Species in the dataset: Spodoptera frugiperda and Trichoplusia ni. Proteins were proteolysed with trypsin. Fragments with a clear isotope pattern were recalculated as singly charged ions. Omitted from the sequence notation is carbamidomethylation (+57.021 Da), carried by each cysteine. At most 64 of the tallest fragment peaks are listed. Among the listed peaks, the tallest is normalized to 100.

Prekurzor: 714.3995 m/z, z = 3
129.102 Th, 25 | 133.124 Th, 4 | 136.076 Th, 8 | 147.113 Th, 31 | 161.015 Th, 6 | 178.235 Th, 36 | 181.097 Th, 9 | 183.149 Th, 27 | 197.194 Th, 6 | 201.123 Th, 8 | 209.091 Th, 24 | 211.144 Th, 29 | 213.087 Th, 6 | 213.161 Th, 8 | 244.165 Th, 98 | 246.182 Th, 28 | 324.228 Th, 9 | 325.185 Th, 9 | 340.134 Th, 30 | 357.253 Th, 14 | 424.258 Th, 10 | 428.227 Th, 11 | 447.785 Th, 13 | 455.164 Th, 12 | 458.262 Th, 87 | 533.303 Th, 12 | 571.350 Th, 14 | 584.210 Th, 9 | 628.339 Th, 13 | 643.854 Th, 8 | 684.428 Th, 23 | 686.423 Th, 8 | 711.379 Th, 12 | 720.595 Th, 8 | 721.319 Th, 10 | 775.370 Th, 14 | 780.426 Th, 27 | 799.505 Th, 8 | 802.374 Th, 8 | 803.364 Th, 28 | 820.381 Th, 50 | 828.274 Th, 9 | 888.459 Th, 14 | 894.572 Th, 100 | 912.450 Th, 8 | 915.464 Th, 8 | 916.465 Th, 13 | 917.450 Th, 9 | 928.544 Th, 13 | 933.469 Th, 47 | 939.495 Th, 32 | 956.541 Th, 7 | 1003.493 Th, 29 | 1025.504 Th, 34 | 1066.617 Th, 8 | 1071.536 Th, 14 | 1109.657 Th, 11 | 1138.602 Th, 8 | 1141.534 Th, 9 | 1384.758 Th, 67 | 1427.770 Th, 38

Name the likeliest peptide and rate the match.
#1 QYKGDEVIVTNPLLLPDVK (99%)

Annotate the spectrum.
147.113 → y1
246.182 → y2
458.262 → y4
571.350 → y5
684.428 → y6
894.572 → y8
447.785 → y8 2+
1109.657 → y10
721.319 → b6
820.381 → b7
933.469 → b8
129.102 → y1-H2O
802.374 → b7-H2O
803.364 → b7-NH3
915.464 → b8-H2O
939.495 → b17-H2O 2+
324.228 → internal PLL
136.076 → immonium Y

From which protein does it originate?
Translation factor GUF1 homolog, mitochondrial (LOC113492169, A0A7E5VAK0, Trichoplusia ni), residues 419 to 437.

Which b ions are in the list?
b6, b7 and b8.